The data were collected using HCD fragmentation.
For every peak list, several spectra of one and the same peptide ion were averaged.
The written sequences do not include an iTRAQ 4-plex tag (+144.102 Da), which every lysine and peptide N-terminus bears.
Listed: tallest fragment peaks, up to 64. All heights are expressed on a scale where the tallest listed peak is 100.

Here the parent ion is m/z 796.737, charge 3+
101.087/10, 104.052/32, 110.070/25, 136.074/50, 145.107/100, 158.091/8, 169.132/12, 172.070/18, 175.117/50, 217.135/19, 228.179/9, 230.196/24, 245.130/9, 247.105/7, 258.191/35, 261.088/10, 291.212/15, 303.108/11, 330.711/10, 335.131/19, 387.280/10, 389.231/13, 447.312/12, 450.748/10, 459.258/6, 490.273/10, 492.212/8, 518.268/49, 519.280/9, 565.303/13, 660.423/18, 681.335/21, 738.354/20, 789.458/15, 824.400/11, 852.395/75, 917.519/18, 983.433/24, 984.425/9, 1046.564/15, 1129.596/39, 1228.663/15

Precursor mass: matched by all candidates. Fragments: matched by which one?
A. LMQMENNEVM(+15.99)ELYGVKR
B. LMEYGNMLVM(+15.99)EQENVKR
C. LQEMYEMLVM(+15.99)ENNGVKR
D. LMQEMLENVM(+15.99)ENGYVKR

Answer: B

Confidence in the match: 0.98
Marked peaks:
104.05	imm(M)
136.07	imm(Y)
145.11	whole tag
158.09	y1-NH3
172.07	internal GN
175.12	y1
217.14	internal ML-CO
230.20	a1
245.13	internal ML
247.11	internal VM(+15.99)
258.19	b1
261.09	internal ME
303.11	internal GNM
330.71	y4^2
335.13	internal YGN
389.23	b2
447.31	y2
450.75	y6-NH3^2
459.26	y6^2
490.27	a3
518.27	b3
519.28	b3 M+1
660.42	y4
681.34	b4
738.35	b5
789.46	y5
824.40	a6
852.40	b6
917.52	y6
983.43	b7
984.43	b7 M+1
1046.56	y7
1129.60	y8-CH4SO
1228.66	y9-CH4SO